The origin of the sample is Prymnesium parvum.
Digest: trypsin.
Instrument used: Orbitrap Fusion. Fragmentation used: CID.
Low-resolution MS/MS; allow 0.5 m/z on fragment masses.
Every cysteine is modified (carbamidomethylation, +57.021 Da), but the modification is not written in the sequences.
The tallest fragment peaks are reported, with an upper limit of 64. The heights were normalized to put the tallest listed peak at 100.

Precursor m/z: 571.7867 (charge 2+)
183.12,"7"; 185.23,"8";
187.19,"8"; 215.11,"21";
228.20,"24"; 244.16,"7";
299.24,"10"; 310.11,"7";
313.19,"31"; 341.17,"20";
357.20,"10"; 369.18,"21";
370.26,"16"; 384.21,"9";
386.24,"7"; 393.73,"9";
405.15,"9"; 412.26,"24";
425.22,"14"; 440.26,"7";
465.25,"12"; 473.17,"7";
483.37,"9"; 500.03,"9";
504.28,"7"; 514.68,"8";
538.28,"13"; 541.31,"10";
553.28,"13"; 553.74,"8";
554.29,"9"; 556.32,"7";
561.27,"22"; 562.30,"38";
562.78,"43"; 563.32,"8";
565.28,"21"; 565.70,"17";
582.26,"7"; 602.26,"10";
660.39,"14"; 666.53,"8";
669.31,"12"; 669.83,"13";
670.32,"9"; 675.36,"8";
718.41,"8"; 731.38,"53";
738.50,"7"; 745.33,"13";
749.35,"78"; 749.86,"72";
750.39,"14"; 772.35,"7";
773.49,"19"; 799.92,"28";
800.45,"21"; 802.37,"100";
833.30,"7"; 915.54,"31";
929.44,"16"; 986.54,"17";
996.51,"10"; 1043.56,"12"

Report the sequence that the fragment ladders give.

Converting the precursor at m/z 571.7867 (2+) to neutral mass gives 1141.559 Da.

y series, read from the C-terminus, beginning at water plus a proton (19.018):
y2 310.11: +291.09 = a gap, perhaps C(+57.02) + M, or K/Q + Y
y3 473.17: +163.06 = Y
y4 602.26: +129.09 = E
y5 731.38: +129.12 = E
y6 802.37: +70.99 = A
y7 915.54: +113.17 = L/I
y8 986.54: +71.00 = A
y9 1043.56: +57.02 = G
Subtracting the last y ion from MH+: 99.01 = V

Here is the b series, read from the N-terminus and starting from a proton (1.007):
b 228.20: +227.19 = a gap, perhaps A + R, or K/Q + V, or L/I + N
b 341.17: +112.97 = L/I
b 412.26: +71.09 = A
b 541.31: +129.05 = E
b 996.51: +455.20 = a stretch of undetermined residues
Last b ion to whole peptide (MH+, less water): 128.05 = K/Q

Between the cleavages of b 996.51 and y 310.11, by the precursor mass: 163.05 = Y

We match the spectrum to VGALAEEYYK, calculated mass 1141.566 Da. The steps do not tell L from I or K from Q, so the letters chosen there are not shown by the ladders.

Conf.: almost certain
Assigned peaks:
b3	228.20
y2	310.11
a4	313.19
b4	341.17
b5	412.26
y3	473.17
b6	541.31
prec-H2O 2+	562.78
y4	602.26
y5	731.38
y6	802.37
y7	915.54
y8	986.54
b9	996.51
y9	1043.56